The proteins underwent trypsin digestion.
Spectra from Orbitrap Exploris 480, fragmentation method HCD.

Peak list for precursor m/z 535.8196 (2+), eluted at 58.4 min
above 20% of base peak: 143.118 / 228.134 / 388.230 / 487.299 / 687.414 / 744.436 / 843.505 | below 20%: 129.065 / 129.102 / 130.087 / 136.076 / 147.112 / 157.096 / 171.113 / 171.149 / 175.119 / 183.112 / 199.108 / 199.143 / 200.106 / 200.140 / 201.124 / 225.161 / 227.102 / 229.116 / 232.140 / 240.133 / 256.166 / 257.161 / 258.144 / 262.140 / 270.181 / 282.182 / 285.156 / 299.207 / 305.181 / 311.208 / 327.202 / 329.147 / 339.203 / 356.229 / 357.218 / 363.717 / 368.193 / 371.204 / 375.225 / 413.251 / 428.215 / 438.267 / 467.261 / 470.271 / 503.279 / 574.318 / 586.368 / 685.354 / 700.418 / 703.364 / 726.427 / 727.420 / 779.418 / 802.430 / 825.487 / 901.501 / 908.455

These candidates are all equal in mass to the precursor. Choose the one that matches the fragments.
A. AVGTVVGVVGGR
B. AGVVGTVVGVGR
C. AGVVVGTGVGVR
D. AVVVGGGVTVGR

It's B: AGVVGTVVGVGR.

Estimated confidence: firm, 99%
Interpreted peaks: 175.119 -> y1; 232.140 -> y2; 388.230 -> y4; 487.299 -> y5; 586.368 -> y6; 687.414 -> y7; 744.436 -> y8; 843.505 -> y9; 129.065 -> b2; 228.134 -> b3; 327.202 -> b4; 371.204 -> y4-NH3; 470.271 -> y5-NH3; 726.427 -> y8-H2O; 363.717 -> y8-H2O++; 825.487 -> y9-H2O; 413.251 -> y9-H2O++; 467.261 -> b6-H2O; 200.140 -> a3; 299.207 -> a4; 129.102 -> internal-GV-CO; 157.096 -> internal-GV; 171.149 -> internal-VV-CO; 183.112 -> internal-TV-H2O; 199.143 -> internal-VV; 201.124 -> internal-TV; 240.133 -> internal-VGT-H2O; 256.166 -> internal-GVV; 258.144 -> internal-VGT
Likely co-fragmented peptide: GLVVEAQLDK [z=2] - 147.112 -> y1; 171.113 -> b2; 262.140 -> y2; 270.181 -> b3; 375.225 -> y3; 503.279 -> y4; 574.318 -> y5; 703.364 -> y6; 802.430 -> y7; 901.501 -> y8